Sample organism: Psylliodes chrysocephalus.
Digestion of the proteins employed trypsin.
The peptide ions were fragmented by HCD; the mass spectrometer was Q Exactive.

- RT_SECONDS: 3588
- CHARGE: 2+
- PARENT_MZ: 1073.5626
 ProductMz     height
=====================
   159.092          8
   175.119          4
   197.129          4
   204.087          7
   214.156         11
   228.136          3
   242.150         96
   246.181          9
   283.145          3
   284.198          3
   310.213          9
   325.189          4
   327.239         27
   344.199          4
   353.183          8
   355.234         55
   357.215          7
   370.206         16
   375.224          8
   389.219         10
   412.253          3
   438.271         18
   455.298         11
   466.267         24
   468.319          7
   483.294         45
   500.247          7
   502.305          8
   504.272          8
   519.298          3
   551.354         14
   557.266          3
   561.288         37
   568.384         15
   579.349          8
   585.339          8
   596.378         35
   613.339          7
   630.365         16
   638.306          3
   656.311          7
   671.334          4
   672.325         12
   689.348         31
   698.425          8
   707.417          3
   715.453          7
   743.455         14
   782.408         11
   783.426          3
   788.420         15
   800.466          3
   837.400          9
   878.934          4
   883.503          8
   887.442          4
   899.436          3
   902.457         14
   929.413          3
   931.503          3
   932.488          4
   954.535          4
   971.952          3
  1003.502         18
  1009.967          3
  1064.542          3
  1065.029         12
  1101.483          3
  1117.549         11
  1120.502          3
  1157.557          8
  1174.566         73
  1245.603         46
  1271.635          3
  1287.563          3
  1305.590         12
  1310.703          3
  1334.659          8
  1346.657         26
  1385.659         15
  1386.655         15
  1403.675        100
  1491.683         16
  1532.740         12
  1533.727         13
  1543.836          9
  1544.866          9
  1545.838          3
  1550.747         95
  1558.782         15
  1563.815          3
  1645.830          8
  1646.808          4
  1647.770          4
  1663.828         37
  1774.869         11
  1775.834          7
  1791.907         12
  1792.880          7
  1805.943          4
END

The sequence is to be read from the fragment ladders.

The precursor is at m/z 1073.5626, its charge is 2+, and its neutral mass is 2145.111 Da.

y series read C-terminus first; origin at water plus a proton (19.018):
y2 246.181: +227.163 = a gap that fits K + V (order open)
y3 375.224: +129.043 = E
y4 504.272: +129.048 = E
y5 561.288: +57.016 = G
y6 689.348: +128.060 = Q
y7 788.420: +99.072 = V
y8 902.457: +114.037 = N
y9 1003.502: +101.045 = T
y10 1117.549: +114.047 = N
y11 1174.566: +57.017 = G
y12 1245.603: +71.037 = A
y13 1346.657: +101.054 = T
y14 1403.675: +57.018 = G
y15 1550.747: +147.072 = F
y16 1663.828: +113.081 = L/I
Difference between MH+ and the last y ion: 482.29 = residues not identified by this step

The b series is read from the N-terminus and starts from a proton (1.007):
b(n) 242.150: +241.143 = a gap that fits L/I + Q (order open)
b(n) 355.234: +113.084 = L/I
b(n) 483.294: +128.060 = Q
b(n) 596.378: +113.084 = L/I
b(n) 800.466: +204.088 = a gap that fits F + G (order open)

Partial sequence: (241.143 Da)LQLFGTAGNTNVQGEE(227.163 Da). L stands for leucine or isoleucine, which have the same mass.

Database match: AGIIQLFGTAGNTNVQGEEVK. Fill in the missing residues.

241.143 Da is AGI, whose residues add up to 241.143.
227.163 Da is VK, whose residues add up to 227.163.
Total: 2145.107 Da calculated, 2145.111 Da from the precursor.

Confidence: firm, 99%
Interpreted peaks:
* 1403.68 = y14
* 242.15 = b3
* 1550.75 = y15
* 1174.57 = y11
* 355.23 = b4
* 1245.60 = y12
* 483.29 = b5
* 561.29 = y5
* 1663.83 = y16
* 596.38 = b6
* 689.35 = y6
* 327.24 = a4
* 1346.66 = y13
* 466.27 = b5-NH3
* 1003.50 = y9
* 568.38 = a6
* 1386.66 = y14-NH3
* 1385.66 = y14-H2O
* 788.42 = y7
* 902.46 = y8
* 1533.73 = y15-NH3
* 1532.74 = y15-H2O
* 672.33 = y6-NH3
* 1117.55 = y10
* 214.16 = a3
* 455.30 = a5
* 1774.87 = y17-NH3
* 389.22 = int QLF
* 246.18 = y2
* 375.22 = y3
* 883.50 = b9-H2O
* 579.35 = b6-NH3
* 502.31 = int IQLF
* 1645.83 = y16-H2O
* 504.27 = y4
* 468.32 = int IIQL
* 357.22 = y3-H2O
* 887.44 = y17-H2O²⁺
* 1646.81 = y16-NH3
* 954.54 = b10-H2O
* 671.33 = y6-H2O
* 412.25 = int GIIQ
* 800.47 = b8
* 284.20 = int GII
* 228.14 = int VQ